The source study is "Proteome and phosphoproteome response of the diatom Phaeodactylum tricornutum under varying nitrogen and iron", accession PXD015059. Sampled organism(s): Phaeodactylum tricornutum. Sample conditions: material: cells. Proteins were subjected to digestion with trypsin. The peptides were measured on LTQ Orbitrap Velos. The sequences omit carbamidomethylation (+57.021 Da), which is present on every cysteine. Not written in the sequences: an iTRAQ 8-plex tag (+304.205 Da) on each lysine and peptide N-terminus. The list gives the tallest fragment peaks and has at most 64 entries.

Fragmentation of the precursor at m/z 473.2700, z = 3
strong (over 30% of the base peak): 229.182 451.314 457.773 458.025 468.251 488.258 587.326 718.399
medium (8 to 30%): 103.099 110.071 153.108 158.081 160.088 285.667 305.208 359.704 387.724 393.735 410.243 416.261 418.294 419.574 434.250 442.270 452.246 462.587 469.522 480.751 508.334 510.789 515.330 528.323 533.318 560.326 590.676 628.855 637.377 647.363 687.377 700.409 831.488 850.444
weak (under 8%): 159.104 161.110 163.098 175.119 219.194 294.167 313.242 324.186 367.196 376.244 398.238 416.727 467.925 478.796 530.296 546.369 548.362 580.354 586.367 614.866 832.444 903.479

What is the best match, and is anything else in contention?
EVNAIVANQR
Probability correct: 0.99

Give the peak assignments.
y1 = 175.119, y5^2 = 294.167, int(VNAI) = 398.238, b1 = 434.250, y4 = 488.258, b2 = 533.318, y5 = 587.326, b3 = 647.363, y6 = 700.409, b4 = 718.399, b5 = 831.488